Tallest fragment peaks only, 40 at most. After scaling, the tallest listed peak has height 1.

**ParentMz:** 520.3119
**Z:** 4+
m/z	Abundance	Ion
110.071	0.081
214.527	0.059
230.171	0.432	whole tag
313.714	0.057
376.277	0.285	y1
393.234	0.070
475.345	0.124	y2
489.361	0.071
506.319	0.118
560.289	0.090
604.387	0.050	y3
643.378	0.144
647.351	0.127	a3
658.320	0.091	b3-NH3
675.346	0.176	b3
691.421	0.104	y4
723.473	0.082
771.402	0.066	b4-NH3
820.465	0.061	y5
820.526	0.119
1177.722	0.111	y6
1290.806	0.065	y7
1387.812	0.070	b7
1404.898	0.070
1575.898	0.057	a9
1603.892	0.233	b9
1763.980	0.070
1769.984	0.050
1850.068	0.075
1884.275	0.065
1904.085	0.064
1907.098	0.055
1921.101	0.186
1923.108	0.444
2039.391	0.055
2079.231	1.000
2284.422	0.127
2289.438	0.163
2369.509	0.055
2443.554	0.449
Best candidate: [TMT6plex]-RC[Carbamidomethyl]ELIK[TMT6plex]ESEVK[TMT6plex] (secure)
Modified residues: a TMT 6/10/11-plex tag on the N-terminus, carbamidomethylation on C2, a TMT 6/10/11-plex tag on K6 and a TMT 6/10/11-plex tag on K11; Calculated monoisotopic mass: 2077.2174 Da; Backbone bonds with an ion: 8 of 10; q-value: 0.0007; From protein: Serine/threonine-protein phosphatase 4 catalytic subunit (PPP4C, P60510); Position in protein: 16-26; Order taken from the database: R1-E3

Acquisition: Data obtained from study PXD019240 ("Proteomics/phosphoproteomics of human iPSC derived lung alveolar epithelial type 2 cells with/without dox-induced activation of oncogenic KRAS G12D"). The sample was obtained from Homo sapiens. Recorded for this sample: strain: iPSC line with NKX2-1 GFP and SFTPC tdTomato reporters; material: iPSC-derived alveolar epithelial type 2 cells; genotype: doxycycline-inducible KRAS G12D in AAVS1; extract: whole proteome; tmt mix: doxycycline vs vehicle. Digestion enzyme: trypsin. Source instrument: Q Exactive HF-X. Fragment peaks have been charge-reduced to 1+ wherever their charge could be determined.